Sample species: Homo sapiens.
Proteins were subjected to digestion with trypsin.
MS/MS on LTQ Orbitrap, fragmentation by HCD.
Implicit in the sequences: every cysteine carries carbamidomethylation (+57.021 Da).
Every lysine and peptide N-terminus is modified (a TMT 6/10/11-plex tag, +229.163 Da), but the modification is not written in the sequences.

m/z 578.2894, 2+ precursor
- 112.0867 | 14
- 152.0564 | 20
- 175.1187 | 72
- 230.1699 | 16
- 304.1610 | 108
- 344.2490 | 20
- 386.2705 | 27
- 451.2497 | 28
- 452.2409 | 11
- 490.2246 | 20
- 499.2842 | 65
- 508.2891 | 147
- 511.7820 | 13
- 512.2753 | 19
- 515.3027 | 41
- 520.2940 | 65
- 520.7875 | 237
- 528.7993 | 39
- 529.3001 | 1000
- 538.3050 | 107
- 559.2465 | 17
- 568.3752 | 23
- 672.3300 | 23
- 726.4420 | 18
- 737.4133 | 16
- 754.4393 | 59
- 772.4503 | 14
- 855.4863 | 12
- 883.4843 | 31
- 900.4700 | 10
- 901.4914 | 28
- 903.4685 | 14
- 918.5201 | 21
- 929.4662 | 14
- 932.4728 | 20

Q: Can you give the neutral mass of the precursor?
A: 1154.564 Da, from (m/z − 1.00728) × 2.

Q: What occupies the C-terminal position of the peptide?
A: R = arginine.

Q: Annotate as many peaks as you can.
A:
175.1187 y1+ +R
304.1610 y2+ +E
490.2246 y4+ +GE
386.2705 b1+ +R
559.2465 y5-H3PO4+
672.3300 y6-H3PO4+
568.3752 b3-H3PO4+
754.4393 b5-H3PO4+
883.4843 b6-H3PO4+
529.3001 precursor-H3PO4++
112.0867 R-NH3 immonium
230.1699 intact tag

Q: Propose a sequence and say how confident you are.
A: RLS[Phospho]GEER, confident

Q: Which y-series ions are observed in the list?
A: y1, y2 and y4.

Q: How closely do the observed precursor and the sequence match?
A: Computed m/z 578.2897, giving -0.5 ppm error.